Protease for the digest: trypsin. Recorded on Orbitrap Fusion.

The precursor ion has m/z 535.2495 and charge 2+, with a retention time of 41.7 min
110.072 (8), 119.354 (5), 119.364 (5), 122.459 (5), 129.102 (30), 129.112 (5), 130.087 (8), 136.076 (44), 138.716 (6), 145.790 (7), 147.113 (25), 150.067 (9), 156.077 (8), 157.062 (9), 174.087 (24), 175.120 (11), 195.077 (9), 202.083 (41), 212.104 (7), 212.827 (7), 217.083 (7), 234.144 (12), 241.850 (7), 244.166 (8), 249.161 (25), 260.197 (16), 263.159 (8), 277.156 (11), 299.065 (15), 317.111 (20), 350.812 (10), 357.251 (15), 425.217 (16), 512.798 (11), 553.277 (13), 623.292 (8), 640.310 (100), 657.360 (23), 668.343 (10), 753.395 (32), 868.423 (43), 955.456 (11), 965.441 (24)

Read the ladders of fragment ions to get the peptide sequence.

The precursor's neutral mass is 1068.484 Da, given m/z 535.2495 and charge 2+.

y series (read from the C-terminus; start 19.018, water plus a proton):
y1 175.120: +156.102 = R
y3 425.217: +250.097 = tentatively S + Y, order unknown
y4 553.277: +128.060 = Q
y5 640.310: +87.033 = S
y6 753.395: +113.085 = L/I
y7 868.423: +115.028 = D
y8 955.456: +87.033 = S
From the final y ion to the full peptide (MH+): 114.04 = N

b ladder (N-terminus first), start = proton (1.007):
b2 202.083: +201.076 = tentatively N + S, order unknown
b3 317.111: +115.028 = D

The steps fix NSDLSQ[250.097 Da]R, where a mass stands for residues that they leave open. I and L are not distinguished.

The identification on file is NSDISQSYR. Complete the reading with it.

SY accounts for the 250.097 gap (calc. 250.095).
Whole peptide: calculated 1068.484 Da, measured 1068.484.

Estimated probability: 99%
Matched peaks: [(136.076, "Y immonium"), (174.087, "a2"), (175.120, "y1"), (202.083, "b2"), (317.111, "b3"), (425.217, "y3"), (553.277, "y4"), (640.310, "y5"), (753.395, "y6"), (868.423, "y7"), (955.456, "y8")]